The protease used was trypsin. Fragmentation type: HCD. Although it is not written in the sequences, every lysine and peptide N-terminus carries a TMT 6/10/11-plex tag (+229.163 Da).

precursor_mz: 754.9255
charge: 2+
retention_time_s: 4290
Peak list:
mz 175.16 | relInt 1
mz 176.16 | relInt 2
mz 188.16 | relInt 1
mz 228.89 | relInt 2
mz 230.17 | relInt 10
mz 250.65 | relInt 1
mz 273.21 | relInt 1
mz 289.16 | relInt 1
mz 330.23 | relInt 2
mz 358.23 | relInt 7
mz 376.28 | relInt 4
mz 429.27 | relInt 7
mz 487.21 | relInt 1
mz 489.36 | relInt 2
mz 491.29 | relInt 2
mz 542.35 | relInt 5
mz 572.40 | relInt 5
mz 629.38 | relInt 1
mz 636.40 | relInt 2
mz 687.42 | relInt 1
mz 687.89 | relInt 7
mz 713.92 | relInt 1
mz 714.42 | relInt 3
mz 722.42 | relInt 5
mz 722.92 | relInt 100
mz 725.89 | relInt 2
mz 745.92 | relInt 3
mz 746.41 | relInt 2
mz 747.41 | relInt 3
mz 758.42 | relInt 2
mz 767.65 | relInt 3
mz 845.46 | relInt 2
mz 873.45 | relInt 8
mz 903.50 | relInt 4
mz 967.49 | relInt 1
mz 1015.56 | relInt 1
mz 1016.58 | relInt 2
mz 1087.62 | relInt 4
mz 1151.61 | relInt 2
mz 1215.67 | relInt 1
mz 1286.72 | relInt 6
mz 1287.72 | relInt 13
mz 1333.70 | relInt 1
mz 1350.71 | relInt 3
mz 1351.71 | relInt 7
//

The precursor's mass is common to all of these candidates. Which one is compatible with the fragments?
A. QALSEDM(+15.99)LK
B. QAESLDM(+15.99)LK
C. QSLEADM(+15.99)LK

A.

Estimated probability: 0.99
Identified fragments:
ion	m/z
intact tag	230.17
a1	330.23
b1	358.23
y1	376.28
b2	429.27
y2	489.36
b3	542.35
y3-CH4SO	572.40
b4	629.38
y3	636.40
y4-CH4SO	687.42
p-CH4SO++	722.92
p-H2O++	745.92
p-NH3++	746.41
b5	758.42
a6	845.46
b6	873.45
y6-CH4SO	903.50
y6	967.49
y7-CH4SO	1016.58
y8-CH4SO	1087.62
y8	1151.61